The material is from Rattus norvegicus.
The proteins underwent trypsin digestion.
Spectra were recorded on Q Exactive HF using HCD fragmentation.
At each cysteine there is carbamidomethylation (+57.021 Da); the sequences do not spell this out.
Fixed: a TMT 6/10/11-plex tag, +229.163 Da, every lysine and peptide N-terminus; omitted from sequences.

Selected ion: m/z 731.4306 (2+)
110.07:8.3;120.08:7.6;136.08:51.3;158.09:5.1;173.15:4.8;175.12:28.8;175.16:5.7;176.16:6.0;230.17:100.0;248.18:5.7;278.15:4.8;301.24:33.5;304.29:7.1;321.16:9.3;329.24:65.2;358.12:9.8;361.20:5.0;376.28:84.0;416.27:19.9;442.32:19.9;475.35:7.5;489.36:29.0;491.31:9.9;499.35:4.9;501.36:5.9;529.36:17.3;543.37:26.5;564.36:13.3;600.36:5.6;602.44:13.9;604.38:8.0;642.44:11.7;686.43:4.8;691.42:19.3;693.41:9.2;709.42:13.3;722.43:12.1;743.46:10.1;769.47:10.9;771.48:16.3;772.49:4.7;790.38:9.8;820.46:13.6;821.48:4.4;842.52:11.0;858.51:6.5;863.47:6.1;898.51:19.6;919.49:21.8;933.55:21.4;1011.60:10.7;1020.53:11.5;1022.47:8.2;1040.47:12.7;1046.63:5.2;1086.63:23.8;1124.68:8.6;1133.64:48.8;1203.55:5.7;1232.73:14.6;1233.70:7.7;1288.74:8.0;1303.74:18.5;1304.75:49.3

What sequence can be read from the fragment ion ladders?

With a charge of 2+, the precursor at m/z 731.4306 amounts to 1460.847 Da as a neutral molecule.

Starting from water plus a proton (19.018), the y series reads from the C-terminus:
y1 175.12: +156.10 = R
y? 564.36: +389.24 = an unassigned stretch
y? 919.49: +355.13 = an unassigned stretch
y? 1020.53: +101.04 = T
Delta (MH+ - last y): 441.32 = a gap that could be L/I + V, after taking off the terminal +229.16

The b ladder begins at 1.007 (a proton) and is read from the N-terminus:
b1 329.24: +328.23 = V with the terminal +229.16
b2 442.32: +113.08 = L/I
b3 543.37: +101.05 = T
b5 769.47: +226.10 = a gap that could be E + P
b6 898.51: +129.04 = E
b7 1011.60: +113.09 = L/I
b8 1124.68: +113.08 = L/I
Gap from the last b ion to MH+ - H2O: 319.16 = a gap that could be R + Y

The complement of y 175.12 lies 163.06 from b 1124.68: Y

What the steps support is VLT[226.10 Da]ELLYR; they leave the rest open. Each L may be isoleucine.

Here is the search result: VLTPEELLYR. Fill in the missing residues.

226.10: PE, 226.095 by calculation
Whole peptide: calculated 1460.844 Da, measured 1460.847.

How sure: very strong
Marked peaks:
- 230.17: intact tag
- 329.24: b1
- 136.08: Imm-Y
- 1133.64: y9
- 301.24: a1
- 175.12: y1
- 543.37: b3
- 919.49: y7
- 442.32: b2
- 898.51: b6
- 564.36: y4
- 722.43: p-H2O++
- 1020.53: y8
- 769.47: b5
- 1011.60: b7
- 321.16: y2-NH3
- 1124.68: b8
- 158.09: y1-NH3
Likely interfering peptide: VSILESLDK/2 at m/z 731.45, with y1 376.28, b2 416.27, y2 491.31, b3 529.36, y3 604.38, b4 642.44, b5 771.48, y5 820.46, b6 858.51, y6 933.55, y7 1046.63, b8 1086.63